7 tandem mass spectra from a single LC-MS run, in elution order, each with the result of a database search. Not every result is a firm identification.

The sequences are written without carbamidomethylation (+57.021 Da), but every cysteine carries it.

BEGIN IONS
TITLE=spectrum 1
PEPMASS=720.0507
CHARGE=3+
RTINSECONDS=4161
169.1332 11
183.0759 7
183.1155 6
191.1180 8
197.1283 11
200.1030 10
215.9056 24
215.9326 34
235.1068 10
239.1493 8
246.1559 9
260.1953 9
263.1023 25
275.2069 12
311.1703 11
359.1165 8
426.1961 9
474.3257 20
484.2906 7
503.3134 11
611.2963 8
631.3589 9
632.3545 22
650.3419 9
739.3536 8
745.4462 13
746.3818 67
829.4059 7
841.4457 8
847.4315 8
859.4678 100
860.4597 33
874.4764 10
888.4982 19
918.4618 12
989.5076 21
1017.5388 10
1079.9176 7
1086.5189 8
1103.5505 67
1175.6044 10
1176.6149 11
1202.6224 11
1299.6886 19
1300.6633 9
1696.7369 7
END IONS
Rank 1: KQNLFDLPVNDEIEEVKK
Match probability: 99%
Calculated monoisotopic mass: 2157.1317 Da
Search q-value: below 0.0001
Protein: Septation ring formation regulator EzrA (ezrA, Q8DTQ3)
Position in protein: 41-58
Species: Streptococcus mutans
Peak labels: 169.1332 int(PV-CO), 197.1283 int(PV), 235.1068 int(FD-CO), 239.1493 b2-H2O, 263.1023 int(FD), 275.2069 y2, 311.1703 int(PVN), 359.1165 int(NDE), 426.1961 int(PVND), 484.2906 b4, 503.3134 y4, 631.3589 b5, 632.3545 y5, 650.3419 y11^2+, 745.4462 y6, 746.3818 b6, 829.4059 y14-NH3^2+, 841.4457 b7-H2O, 859.4678 b7, 874.4764 y7, 989.5076 y8, 1086.5189 y9-NH3, 1103.5505 y9, 1202.6224 y10, 1299.6886 y11

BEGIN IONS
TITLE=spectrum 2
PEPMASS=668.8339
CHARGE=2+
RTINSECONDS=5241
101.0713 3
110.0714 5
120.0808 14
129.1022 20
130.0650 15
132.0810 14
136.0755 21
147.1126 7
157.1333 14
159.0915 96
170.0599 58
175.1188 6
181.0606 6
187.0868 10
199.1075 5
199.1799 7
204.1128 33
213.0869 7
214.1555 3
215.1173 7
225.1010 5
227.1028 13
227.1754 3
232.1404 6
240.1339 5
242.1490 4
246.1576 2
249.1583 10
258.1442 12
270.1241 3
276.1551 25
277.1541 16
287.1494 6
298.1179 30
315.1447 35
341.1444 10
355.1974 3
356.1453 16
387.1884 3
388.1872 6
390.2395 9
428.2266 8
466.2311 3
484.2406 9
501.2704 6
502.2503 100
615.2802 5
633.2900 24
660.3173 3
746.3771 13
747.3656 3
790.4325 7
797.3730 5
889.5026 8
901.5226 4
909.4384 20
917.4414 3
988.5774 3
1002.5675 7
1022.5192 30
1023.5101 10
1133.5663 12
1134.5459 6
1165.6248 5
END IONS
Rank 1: WQLYLMPEEK
Match probability: 99%
Calculated monoisotopic mass: 1335.6533 Da
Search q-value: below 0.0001
Protein: Acetate kinase (ackA, Q8DS57)
Position in protein: 16-25
Species: Streptococcus mutans
Peak labels: 101.0713 Q immonium, 129.1022 y1-H2O, 136.0755 Y immonium, 147.1126 y1, 159.0915 W immonium, 199.1075 int(PE-CO), 214.1555 int(QL-CO), 227.1028 int(PE), 242.1490 int(QL), 249.1583 int(LY-CO), 258.1442 y2-H2O, 276.1551 y2, 277.1541 int(LY), 287.1494 a2, 298.1179 b2-NH3, 315.1447 b2, 356.1453 int(PEE), 387.1884 y3-H2O, 390.2395 int(LYL), 428.2266 b3, 484.2406 y4-H2O, 502.2503 y4, 615.2802 y5-H2O, 633.2900 y5, 660.3173 precursor-NH3^2+, 746.3771 y6, 909.4384 y7, 1022.5192 y8

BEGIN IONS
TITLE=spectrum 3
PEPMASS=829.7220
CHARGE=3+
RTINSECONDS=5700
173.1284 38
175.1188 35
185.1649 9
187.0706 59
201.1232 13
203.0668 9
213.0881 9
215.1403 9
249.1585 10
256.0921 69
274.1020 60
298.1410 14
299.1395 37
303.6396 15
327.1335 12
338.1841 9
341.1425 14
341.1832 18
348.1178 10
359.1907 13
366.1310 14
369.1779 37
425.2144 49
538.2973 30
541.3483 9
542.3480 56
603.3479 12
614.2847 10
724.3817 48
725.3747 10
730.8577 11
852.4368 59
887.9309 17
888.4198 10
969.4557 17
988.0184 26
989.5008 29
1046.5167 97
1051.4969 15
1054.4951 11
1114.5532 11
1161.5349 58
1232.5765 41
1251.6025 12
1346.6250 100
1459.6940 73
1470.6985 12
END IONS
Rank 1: GESIYYDSILNADGHQWISYR
Match probability: 99%
Calculated monoisotopic mass: 2486.1503 Da
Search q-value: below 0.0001
Peak labels: 173.1284 int(SI-CO), 175.1188 y1, 187.0706 b2, 201.1232 int(SI), 203.0668 int(DS), 256.0921 b3-H2O, 274.1020 b3, 299.1395 int(YY-CO), 327.1335 int(YY), 338.1841 y2, 348.1178 int(YDS-H2O), 366.1310 int(YDS), 369.1779 b4-H2O, 425.2144 y3, 538.2973 y4, 724.3817 y5, 852.4368 y6, 887.9309 y15^2+, 969.4557 y16^2+, 989.5008 y7, 1046.5167 y8, 1161.5349 y9, 1232.5765 y10, 1346.6250 y11, 1459.6940 y12

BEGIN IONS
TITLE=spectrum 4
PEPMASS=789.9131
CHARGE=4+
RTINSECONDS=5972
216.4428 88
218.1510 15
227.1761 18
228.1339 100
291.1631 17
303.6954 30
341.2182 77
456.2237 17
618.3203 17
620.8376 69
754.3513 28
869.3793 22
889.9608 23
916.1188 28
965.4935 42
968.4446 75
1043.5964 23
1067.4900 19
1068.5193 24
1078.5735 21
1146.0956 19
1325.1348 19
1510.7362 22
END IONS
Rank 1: NLIAPPNFITEEAHVKDSLVVDGCFVSGK
Match probability: 90%
Calculated monoisotopic mass: 3155.5961 Da
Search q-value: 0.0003
Protein: Glucose-1-phosphate adenylyltransferase (glgC, Q8DT53)
Position in protein: 278-306
Species: Streptococcus mutans
Peak labels: 227.1761 int(LI), 228.1339 b2, 291.1631 y3, 341.2182 b3, 456.2237 int(PPNF), 754.3513 y7, 869.3793 y8, 968.4446 y9, 1510.7362 y14

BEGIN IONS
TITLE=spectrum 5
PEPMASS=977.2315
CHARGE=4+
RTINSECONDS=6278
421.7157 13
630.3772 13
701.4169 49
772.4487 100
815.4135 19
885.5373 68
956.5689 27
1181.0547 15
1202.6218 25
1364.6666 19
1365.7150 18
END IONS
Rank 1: RFM(ox)LPNAEYLIHQPM(ox)GGTGGGTQQSDMAIAAEQLLK
Match probability: 55%
Peak labels: 630.3772 y5, 701.4169 y6, 772.4487 y7, 815.4135 b13^2+, 885.5373 y8, 956.5689 y9, 1181.0547 b22^2+, 1202.6218 y11

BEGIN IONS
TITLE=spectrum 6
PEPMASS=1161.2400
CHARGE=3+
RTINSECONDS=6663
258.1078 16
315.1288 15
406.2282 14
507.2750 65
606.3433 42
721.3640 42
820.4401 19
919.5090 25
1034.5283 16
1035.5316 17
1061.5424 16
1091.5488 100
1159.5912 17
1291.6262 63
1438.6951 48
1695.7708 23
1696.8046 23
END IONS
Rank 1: EFKNIEGLEVGQEITVEQFEAGDVVDVTGTTK
Match probability: 90%
Calculated monoisotopic mass: 3480.7148 Da
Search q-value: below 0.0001
Protein: Large ribosomal subunit protein uL3 (rplC, Q8DS16)
Position in protein: 82-113
Species: Streptococcus mutans
Peak labels: 258.1078 int(QE), 315.1288 int(GQE), 406.2282 y4, 507.2750 y5, 606.3433 y6, 721.3640 y7, 820.4401 y8, 919.5090 y9, 1034.5283 y10, 1035.5316 y10 13C, 1091.5488 y11, 1159.5912 b10, 1291.6262 y13, 1438.6951 y14, 1695.7708 y16

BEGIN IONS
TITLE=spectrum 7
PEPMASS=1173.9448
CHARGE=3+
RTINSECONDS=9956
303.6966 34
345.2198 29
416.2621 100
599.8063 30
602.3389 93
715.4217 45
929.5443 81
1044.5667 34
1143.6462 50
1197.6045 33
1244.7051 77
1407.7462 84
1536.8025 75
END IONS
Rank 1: EVIKNTDNSLTLILENGEEYTVDTLIWAIGR
Match probability: 90%
Calculated monoisotopic mass: 3518.8144 Da
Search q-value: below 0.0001
Peak labels: 345.2198 y3, 416.2621 y4, 599.8063 b11-NH3^2+, 602.3389 y5, 715.4217 y6, 929.5443 y8, 1044.5667 y9, 1143.6462 y10, 1197.6045 b11-H2O, 1244.7051 y11, 1407.7462 y12, 1536.8025 y13

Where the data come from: The specimen is from Streptococcus mutans serotype C. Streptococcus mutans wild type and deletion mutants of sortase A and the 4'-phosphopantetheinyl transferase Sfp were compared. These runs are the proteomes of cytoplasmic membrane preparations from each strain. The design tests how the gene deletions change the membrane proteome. Sample details: material: cytoplasmic membrane; medium: Terleckyj defined medium; genotype: sfp deletion. Peptides were generated by digestion with trypsin. Instrument: Q Exactive HF.